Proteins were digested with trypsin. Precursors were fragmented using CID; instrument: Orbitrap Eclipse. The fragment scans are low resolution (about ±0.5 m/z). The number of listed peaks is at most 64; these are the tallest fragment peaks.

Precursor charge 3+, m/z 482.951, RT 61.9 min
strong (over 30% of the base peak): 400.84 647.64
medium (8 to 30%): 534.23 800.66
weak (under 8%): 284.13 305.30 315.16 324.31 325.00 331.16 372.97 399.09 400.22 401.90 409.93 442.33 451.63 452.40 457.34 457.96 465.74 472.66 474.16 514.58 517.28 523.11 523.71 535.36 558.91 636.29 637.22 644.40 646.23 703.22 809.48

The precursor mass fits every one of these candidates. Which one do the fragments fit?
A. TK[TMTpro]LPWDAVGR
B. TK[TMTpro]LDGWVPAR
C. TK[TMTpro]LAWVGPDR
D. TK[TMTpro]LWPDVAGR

Answer: A
Totals of matched b and y ions: 15 for A, 10 for B, 8 for C and 11 for D.

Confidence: confident
Peak assignments:
b3^2	324.31
y7^2	400.84
b5^2	465.74
b6^2	523.71
b2	534.23
b2 iso1	535.36
b3	647.64
y7	800.66